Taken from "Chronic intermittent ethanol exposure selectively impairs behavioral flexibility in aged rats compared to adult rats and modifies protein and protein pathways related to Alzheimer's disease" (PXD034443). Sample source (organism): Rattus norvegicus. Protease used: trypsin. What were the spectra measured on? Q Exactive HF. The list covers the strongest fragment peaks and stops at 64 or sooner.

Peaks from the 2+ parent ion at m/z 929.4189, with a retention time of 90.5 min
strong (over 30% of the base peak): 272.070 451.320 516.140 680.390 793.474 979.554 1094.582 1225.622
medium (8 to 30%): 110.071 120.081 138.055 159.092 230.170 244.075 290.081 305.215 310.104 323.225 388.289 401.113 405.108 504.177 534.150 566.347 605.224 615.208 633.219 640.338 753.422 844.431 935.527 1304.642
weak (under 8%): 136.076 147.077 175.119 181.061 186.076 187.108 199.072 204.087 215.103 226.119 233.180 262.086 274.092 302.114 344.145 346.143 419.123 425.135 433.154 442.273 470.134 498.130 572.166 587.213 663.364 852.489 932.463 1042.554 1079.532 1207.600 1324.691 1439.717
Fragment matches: 451.320 [y1 +K(+304.21)] | 566.347 [y2 +D] | 680.390 [y3 +N] | 793.474 [y4 +I] | 979.554 [y5 +W] | 1094.582 [y6 +D] | 1225.622 [y7 +M] | 1324.691 [y8 +V] | 1439.717 [y9 +D] | 290.081 [b2 +EC(+57.02)] | 419.123 [b3 +E] | 534.150 [b4 +D] | 633.219 [b5 +V] | 663.364 [y3-NH3] | 272.070 [b2-H2O] | 401.113 [b3-H2O] | 516.140 [b4-H2O] | 615.208 [b5-H2O] | 262.086 [a2] | 605.224 [a5] | 187.108 [internal-DV-CO] | 215.103 [internal-DV] | 302.114 [internal-DW] | 344.145 [internal-EDV] | 346.143 [internal-DVM] | 405.108 [internal-C(+57.02)ED] | 433.154 [internal-MDW] | 504.177 [internal-C(+57.02)EDV] | 159.092 [immonium W] | 305.215 [whole tag]
What it could be:
  EC(+57.02)EDVMDWINDK(+304.21) | 0.99
Modified residues: carbamidomethylation on C2 and a TMTpro tag on K12 | Calculated monoisotopic mass: 1856.8245 Da | Intensity explained: 72% | Backbone bonds with an ion: 10 of 11 | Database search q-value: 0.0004 | Stretches of unproven order: E1-C2